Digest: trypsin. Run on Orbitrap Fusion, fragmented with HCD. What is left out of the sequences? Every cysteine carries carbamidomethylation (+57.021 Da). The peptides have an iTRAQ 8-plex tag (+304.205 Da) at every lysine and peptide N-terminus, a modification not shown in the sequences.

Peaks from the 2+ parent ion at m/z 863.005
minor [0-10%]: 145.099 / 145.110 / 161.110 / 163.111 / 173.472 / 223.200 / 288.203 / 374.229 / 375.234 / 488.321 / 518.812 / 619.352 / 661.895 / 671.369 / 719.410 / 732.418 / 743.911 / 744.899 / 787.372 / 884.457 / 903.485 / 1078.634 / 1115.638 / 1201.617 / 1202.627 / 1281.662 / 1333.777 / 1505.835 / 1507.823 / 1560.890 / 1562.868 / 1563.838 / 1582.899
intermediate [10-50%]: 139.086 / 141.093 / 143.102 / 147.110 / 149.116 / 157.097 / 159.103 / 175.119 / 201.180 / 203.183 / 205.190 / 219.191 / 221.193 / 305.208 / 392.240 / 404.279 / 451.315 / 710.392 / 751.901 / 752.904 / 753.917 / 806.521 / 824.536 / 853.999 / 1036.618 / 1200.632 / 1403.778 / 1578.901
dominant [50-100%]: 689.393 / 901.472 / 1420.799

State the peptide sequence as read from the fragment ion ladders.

Precursor m/z = 863.005, charge = 2+, neutral mass = 1723.995 Da.

From a start of water plus a proton (19.018), the y ions read from the C-terminal end:
y1 175.119: +156.101 = R
y2 288.203: +113.084 = L/I
y3 375.234: +87.031 = S
y4 488.321: +113.087 = L/I
y6 689.393: +201.072 = maybe N + S; order not shown
y8 901.472: +212.079 = maybe D + P; order not shown
y9 1333.777: +432.305 = K(+304.21)
Difference between MH+ and the last y ion: 391.23 = S with the terminal +304.21

Start at 1.007 (a proton) and follow the b series from the N-terminus:
b1 392.240: +391.233 = S with the terminal +304.21
b2 824.536: +432.296 = K(+304.21)
b4 1036.618: +212.082 = maybe D + P; order not shown

Result: SK[gap 212.082][gap 201.072]LSLR, incomplete where a mass is shown. I and L are not distinguished.

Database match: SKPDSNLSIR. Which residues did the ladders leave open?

PD weighs 212.080, for the gap of 212.082.
SN weighs 201.075, for the gap of 201.072.
The peptide's calculated mass is 1724.004 Da.

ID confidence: 0.99
Annotation:
- 175.12: y1
- 288.20: y2
- 375.23: y3
- 488.32: y4
- 689.39: y6
- 901.47: y8
- 1333.78: y9
- 392.24: b1
- 824.54: b2
- 1036.62: b4
- 619.35: b6 2+
- 719.41: b8 2+
- 1420.80: b8-NH3
- 854.00: prec-H2O 2+
- 732.42: internal-KPDS